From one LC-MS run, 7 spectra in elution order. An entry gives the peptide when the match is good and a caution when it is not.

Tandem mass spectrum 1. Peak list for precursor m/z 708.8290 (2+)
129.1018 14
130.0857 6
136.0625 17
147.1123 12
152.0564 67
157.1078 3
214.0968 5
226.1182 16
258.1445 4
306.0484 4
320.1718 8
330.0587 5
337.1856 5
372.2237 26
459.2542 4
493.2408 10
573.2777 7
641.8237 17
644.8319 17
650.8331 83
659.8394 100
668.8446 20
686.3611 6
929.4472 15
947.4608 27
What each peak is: 147.11 = y1+; 372.22 = y3+; 459.25 = y4+; 320.17 = b2+; 129.10 = y1-H2O+; 130.09 = y1-NH3+; 258.14 = y2-NH3+; 573.28 = b5-H3PO4+; 686.36 = b6-H3PO4+; 947.46 = b9-H3PO4+; 659.84 = p-H3PO4++; 226.12 = int. PQ
Assignment: RYPSS(ph)ISSSPQK 40% or RYPS(ph)SISSSPQK 35% or RYPSSIS(ph)SSPQK 10% or RYPSSISS(ph)SPQK 10%
Positional isomers that this scan does not fully resolve.

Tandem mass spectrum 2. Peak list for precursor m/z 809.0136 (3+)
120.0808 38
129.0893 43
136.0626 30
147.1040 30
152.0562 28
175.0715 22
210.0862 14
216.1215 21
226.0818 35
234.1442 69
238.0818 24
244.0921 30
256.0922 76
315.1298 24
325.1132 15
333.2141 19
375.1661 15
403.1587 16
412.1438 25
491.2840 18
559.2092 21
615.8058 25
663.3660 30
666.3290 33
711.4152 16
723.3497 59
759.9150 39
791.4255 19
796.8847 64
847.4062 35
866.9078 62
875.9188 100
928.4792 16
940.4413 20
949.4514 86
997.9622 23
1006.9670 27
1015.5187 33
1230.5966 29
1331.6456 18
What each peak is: 234.14 = y2+; 333.21 = y3+; 491.28 = y5+; 663.37 = y7+; 791.43 = y8+; 928.48 = y9+; 1015.52 = y10+; 1230.60 = y12+; 615.81 = y12++; 1331.65 = y13+; 666.33 = y13++; 723.35 = y14++; 796.88 = y15++; 847.41 = y16++; 875.92 = y17++; 949.45 = y18++; 1006.97 = y19++; 175.07 = b2+; 866.91 = y17-H2O++; 940.44 = y18-H2O++; 997.96 = y19-H2O++; 244.09 = b3-H3PO4+; 315.13 = b4-H3PO4+; 120.08 = immonium F
Assignment: SSS(ph)ADFGTFNTSQSHQTASAVSK 75% or SS(ph)SADFGTFNTSQSHQTASAVSK 15% or S(ph)SSADFGTFNTSQSHQTASAVSK 10%
Positional isomers that this scan does not fully resolve.

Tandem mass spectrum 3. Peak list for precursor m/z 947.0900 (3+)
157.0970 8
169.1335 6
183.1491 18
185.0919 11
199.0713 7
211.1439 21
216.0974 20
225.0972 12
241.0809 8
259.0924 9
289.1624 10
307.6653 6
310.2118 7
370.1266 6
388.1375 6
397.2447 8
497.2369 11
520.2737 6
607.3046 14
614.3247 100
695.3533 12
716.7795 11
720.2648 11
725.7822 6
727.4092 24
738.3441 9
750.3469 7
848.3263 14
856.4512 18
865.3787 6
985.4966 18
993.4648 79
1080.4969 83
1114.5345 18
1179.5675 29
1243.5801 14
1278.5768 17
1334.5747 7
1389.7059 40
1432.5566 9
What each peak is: 520.27 = y6+; 607.30 = y7+; 738.34 = y8+; 993.46 = y11+; 497.24 = y11++; 1080.50 = y12+; 1179.57 = y13+; 1389.71 = y15+; 695.35 = y15++; 225.10 = b2+; 720.26 = b7+; 848.33 = b8+; 725.78 = b14++; 750.35 = b8-H3PO4+; 865.38 = b9-H3PO4+; 1432.56 = b14-H2O+; 716.78 = b14-H2O++; 157.10 = int. SP-CO; 183.15 = int. PL-CO; 185.09 = int. SP; 211.14 = int. PL; 216.10 = int. QS; 310.21 = int. PLV; 397.24 = int. SPLV
Assignment: SHS(ph)TGGLQDTGNQSPLVSPSAMSSSAAGK 55% or SHST(ph)GGLQDTGNQSPLVSPSAMSSSAAGK 25% or S(ph)HSTGGLQDTGNQSPLVSPSAMSSSAAGK 5%
Positional isomers that this scan does not fully resolve.

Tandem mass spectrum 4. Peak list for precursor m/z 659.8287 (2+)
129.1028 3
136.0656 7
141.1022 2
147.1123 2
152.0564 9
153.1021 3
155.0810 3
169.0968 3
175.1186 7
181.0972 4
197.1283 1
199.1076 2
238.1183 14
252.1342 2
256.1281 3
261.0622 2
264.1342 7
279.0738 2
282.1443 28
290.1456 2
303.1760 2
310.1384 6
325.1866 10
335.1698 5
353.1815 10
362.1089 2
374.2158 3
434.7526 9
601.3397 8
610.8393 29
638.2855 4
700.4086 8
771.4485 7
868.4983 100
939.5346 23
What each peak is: 175.12 = y1+; 303.18 = y3+; 374.22 = y4+; 601.34 = y6+; 700.41 = y7+; 771.45 = y8+; 868.50 = y9+; 434.75 = y9++; 939.53 = y10+; 279.07 = b2+; 181.10 = b2-H3PO4+; 261.06 = b2-H2O+; 282.14 = b3-H3PO4+; 362.11 = b3-H2O+; 353.18 = b4-H3PO4+; 610.84 = p-H3PO4++; 141.10 = int. AP-CO; 169.10 = int. AP; 199.11 = int. PT
Assignment: T(ph)PTAPAVNLAGAR 98%

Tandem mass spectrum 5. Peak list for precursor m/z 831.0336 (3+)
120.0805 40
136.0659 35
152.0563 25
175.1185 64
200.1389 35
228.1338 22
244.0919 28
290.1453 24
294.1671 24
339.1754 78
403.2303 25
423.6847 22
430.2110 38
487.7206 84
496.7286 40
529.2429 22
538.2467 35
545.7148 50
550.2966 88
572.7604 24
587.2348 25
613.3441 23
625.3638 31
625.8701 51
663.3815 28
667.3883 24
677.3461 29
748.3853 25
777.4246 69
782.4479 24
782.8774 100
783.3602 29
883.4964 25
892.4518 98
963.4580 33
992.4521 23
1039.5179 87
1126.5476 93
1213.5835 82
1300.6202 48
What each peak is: 175.12 = y1+; 290.15 = y2+; 403.23 = y3+; 550.30 = y4+; 663.38 = y5+; 777.42 = y6+; 892.45 = y7+; 1039.52 = y8+; 1126.55 = y9+; 1213.58 = y10+; 1300.62 = y11+; 294.17 = b2+; 423.68 = b7++; 545.71 = b9++; 677.35 = b6-H3PO4+; 339.18 = b6-H3PO4++; 748.39 = b7-H3PO4+; 992.45 = b9-H3PO4+; 496.73 = b9-H3PO4++; 587.23 = b10-H2O++; 200.14 = int. NL-CO; 228.13 = int. NL; 120.08 = immonium F
Assignment: HRVSS(ph)QAEDTSSSFDNLFIDR 60% or HRVS(ph)SQAEDTSSSFDNLFIDR 40%
Positional isomers that this scan does not fully resolve.

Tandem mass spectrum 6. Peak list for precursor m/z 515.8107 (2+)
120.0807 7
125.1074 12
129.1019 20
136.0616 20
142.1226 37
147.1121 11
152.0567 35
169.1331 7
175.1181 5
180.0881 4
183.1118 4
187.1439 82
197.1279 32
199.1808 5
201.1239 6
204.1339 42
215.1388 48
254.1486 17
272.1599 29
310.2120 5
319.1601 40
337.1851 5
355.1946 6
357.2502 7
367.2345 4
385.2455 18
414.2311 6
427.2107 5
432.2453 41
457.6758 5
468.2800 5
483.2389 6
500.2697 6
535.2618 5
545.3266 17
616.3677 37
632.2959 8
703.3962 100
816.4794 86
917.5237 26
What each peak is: 147.11 = y1+; 204.13 = y2+; 319.16 = y3+; 432.25 = y4+; 545.33 = y5+; 616.37 = y6+; 703.40 = y7+; 816.48 = y8+; 917.52 = y9+; 215.14 = b2+; 129.10 = y1-H2O+; 414.23 = y4-H2O+; 197.13 = b2-H2O+; 310.21 = b3-H2O+; 468.28 = b5-H2O+; 187.14 = a2+; 183.11 = int. LS-H2O; 201.12 = int. LS; 254.15 = int. LSA-H2O; 272.16 = int. LSA; 385.25 = int. LSAL
Assignment: LTLSALLDGK 65% or LTLSALIDGK 35%
Mass alone cannot separate the I and L versions.

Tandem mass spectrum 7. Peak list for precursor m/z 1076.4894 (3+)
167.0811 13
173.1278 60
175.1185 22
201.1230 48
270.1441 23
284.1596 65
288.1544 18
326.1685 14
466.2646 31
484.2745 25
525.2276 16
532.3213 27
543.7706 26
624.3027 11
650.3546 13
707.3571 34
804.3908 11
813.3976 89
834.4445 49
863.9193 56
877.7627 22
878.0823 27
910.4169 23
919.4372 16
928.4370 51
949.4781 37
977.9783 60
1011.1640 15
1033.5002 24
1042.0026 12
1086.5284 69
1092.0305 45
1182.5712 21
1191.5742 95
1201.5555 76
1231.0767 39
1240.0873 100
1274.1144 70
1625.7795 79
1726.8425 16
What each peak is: 175.12 = y1+; 532.32 = y4+; 834.44 = y7+; 949.48 = y8+; 1086.53 = y9+; 543.77 = y9++; 1201.56 = y10+; 707.36 = y12++; 1625.78 = y14+; 813.40 = y14++; 1726.84 = y15+; 863.92 = y15++; 928.44 = y16++; 977.98 = y17++; 1042.00 = y18++; 1191.57 = y21++; 201.12 = b2+; 288.15 = b3+; 804.39 = y14-H2O++; 919.44 = y16-H2O++; 1033.50 = y18-NH3++; 1182.57 = y21-H2O++; 270.14 = b3-H2O+; 484.27 = b5-H3PO4+; 173.13 = a2+; 326.17 = int. PDL
Assignment: TVSLT(ph)PS(ph)PTTQVETPDLVDHDNTSPLFR 80% or TVSLT(ph)PSPT(ph)TQVETPDLVDHDNTSPLFR 5%
Positional isomers that this scan does not fully resolve.

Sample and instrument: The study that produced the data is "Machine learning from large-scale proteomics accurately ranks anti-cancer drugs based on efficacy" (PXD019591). Species of origin: Homo sapiens. The peptides come from proteins digested with trypsin. Spectra from Q Exactive Plus.